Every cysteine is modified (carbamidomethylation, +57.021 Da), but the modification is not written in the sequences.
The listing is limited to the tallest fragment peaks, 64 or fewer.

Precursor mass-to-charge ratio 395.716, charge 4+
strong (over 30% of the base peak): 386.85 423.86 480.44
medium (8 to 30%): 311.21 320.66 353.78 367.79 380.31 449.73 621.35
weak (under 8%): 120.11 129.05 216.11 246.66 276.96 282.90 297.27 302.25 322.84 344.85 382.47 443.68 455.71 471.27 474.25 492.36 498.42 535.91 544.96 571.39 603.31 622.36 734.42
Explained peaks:
y5++ 322.84
y6++ 380.31
y7++ 423.86
y8++ 480.44
y8+++ 320.66
y9++ 544.96
b2 216.11
b4 492.36
b5 621.35
b5++ 311.21
b6 734.42
b6++ 367.79
y9-H2O++ 535.91
y11-H2O+++ 449.73
b4-H2O 474.25
imm. F 120.11
b5 iso1 622.36
Suggested sequence: SKFEELSDSLIRR, 99%
PTMs: none
Theoretical neutral mass: 1578.8366 Da
Explained intensity: 74%
Bond coverage: 6 of 12
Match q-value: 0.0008
Observed mass: 1578.835 Da

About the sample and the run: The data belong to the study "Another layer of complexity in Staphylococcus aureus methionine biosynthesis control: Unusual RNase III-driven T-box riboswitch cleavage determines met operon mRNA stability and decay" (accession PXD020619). The sample was obtained from Staphylococcus aureus subsp. aureus str. Newman. Sample details: strain: Newman; material: cells; medium: chemically defined medium without methionine; treatment: methionine addition after methionine deprivation; dose: 10 mM methionine. The proteins underwent trypsin digestion. MS2 resolution: low (0.5 m/z tolerance).